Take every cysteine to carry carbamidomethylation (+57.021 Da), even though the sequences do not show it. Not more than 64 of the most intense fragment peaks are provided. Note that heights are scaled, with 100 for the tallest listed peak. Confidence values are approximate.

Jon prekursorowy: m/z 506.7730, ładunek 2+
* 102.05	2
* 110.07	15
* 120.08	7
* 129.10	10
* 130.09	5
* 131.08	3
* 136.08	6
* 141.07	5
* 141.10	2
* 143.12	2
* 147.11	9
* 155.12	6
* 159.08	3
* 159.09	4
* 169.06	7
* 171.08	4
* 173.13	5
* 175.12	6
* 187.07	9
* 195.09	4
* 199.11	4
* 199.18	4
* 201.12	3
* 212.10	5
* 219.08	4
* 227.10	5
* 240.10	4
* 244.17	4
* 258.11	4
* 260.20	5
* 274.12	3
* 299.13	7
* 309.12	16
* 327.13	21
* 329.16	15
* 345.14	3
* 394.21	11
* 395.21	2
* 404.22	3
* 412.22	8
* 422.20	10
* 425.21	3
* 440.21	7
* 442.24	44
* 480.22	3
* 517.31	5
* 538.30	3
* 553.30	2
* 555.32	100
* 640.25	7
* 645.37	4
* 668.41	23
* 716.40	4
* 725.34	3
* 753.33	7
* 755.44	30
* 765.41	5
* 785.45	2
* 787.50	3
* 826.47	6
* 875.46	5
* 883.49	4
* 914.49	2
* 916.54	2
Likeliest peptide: EGASILLD(-18.01)GR, probability 85%
Theoretical neutral mass: 1011.5349 Da
Precursor error: -3.4 ppm
Matched intensity: 57%
Bonds covered: 8 of 9
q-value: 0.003
Protein: Methylmalonate-semialdehyde/malonate-semialdehyde dehydrogenase [acylating], mitochondrial (ALDH6A1, Q02252)
Position in protein: 377-386
Order not shown by the fragments: D8-G9
Fragment assignments: a1 102.05 | a2 159.08 | b2-H2O 169.06 | internal-SI-CO 173.13 | y1 175.12 | b2 187.07 | internal-SI 201.12 | b3-H2O 240.10 | b3 258.11 | b4-H2O 327.13 | y3 329.16 | b4 345.14 | y4-NH3 425.21 | b5-H2O 440.21 | y4 442.24 | y5-NH3 538.30 | b6-H2O 553.30 | y5 555.32 | y6 668.41 | y7 755.44 | y8 826.47 | y9 883.49

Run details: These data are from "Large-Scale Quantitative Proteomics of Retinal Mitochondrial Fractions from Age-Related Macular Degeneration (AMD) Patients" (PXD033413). The sample originates from Homo sapiens. Recorded for this sample: material: retinal pigment epithelium, organelle-enriched fraction; clinical group: early AMD (Minnesota Grading System stage 2). Proteins were digested with trypsin. Instrument for these spectra: Orbitrap Fusion Lumos.